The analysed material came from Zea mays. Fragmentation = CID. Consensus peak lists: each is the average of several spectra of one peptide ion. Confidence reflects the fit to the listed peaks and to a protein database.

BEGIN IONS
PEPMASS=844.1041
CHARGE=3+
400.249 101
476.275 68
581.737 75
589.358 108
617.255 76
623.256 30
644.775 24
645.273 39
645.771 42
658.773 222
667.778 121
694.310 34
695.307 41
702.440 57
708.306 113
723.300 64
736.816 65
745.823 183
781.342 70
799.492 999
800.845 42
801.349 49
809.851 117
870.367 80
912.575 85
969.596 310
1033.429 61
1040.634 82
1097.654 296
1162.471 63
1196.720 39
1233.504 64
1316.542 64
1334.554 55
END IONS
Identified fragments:
| m/z | ion |
|---|---|
| 799.492 | y7 |
| 969.596 | y9 |
| 1097.654 | y11 |
| 658.773 | b11-H2O++ |
| 745.823 | b13++ |
| 667.778 | b11++ |
| 809.851 | b15++ |
| 708.306 | b12-H2O++ |
| 589.358 | y5 |
| 400.249 | y7++ |
| 912.575 | y8 |
| 1040.634 | y10 |
| 870.367 | b7 |
| 617.255 | b10++ |
| 581.737 | b9++ |
| 781.342 | b14++ |
| 476.275 | y4 |
| 736.816 | b13-H2O++ |
| 1233.504 | b10 |
| 723.300 | b6 |
| 1316.542 | b11-H2O |
| 1162.471 | b9 |
| 1033.429 | b8 |
| 702.440 | y6 |
| 1334.554 | b11 |
| 801.349 | b15-H2O++ isotope |
| 800.845 | b15-H2O++ |
| 695.307 | a6 |
| 1196.720 | y12 |
Leading candidate: ASYTHYFYEATVGAGLPIISTLR
Assignment confidence: 99%
Modified residues: none | Elemental formula: C118H176N28O34